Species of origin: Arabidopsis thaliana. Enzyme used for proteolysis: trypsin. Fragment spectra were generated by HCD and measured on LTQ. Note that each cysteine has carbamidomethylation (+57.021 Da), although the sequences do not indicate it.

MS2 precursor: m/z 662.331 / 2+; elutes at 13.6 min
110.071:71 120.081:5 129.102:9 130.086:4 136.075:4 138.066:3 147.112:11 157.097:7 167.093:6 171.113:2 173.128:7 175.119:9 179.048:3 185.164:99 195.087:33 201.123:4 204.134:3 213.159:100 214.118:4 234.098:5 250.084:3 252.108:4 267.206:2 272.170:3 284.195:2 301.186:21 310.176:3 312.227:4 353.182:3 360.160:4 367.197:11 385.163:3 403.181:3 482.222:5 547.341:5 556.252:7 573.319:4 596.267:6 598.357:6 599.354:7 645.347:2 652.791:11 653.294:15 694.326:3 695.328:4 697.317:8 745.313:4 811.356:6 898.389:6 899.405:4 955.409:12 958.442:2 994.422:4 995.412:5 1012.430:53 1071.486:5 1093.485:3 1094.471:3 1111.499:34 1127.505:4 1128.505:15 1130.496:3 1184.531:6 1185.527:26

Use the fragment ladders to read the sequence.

The 2+ precursor at m/z 662.331 corresponds to a neutral mass of 1322.647 Da.

y ladder, starting at 19.018 for water plus a proton, read from the C-terminus:
y1 147.112: +128.094 = K
y2 310.176: +163.064 = Y
y3 367.197: +57.021 = G
y4 482.222: +115.025 = D
y5 596.267: +114.045 = N
y6 697.317: +101.050 = T
y7 811.356: +114.039 = N
y8 898.389: +87.033 = S
y9 955.409: +57.020 = G
y10 1012.430: +57.021 = G
y11 1111.499: +99.069 = V
The whole peptide (MH+) lies 212.16 above the last y ion, matching perhaps L/I + V (order unknown)

The b ladder begins at 1.007 (a proton) and is read from the N-terminus:
b2 213.159: +212.152 = perhaps L/I + V (order unknown)
b3 312.227: +99.068 = V

So far the sequence reads <212.152>VGGSNTNDGYK, with masses in place of the unread parts.

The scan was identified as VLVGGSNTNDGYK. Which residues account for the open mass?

VL accounts for the 212.152 gap (calc. 212.152).
Peptide mass: 1322.647 Da (calculated).

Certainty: 0.99
Labelled peaks:
129.10: y1-18
130.09: y1-17
136.08: Y immonium
147.11: y1
157.10: internal-VG
185.16: a2
213.16: b2
214.12: internal-VGG
310.18: y2
312.23: b3
367.20: y3
482.22: y4
556.25: y11^2
596.27: y5
697.32: y6
811.36: y7
898.39: y8
955.41: y9
994.42: y10-18
995.41: y10-17
1012.43: y10
1093.49: y11-18
1094.47: y11-17
1111.50: y11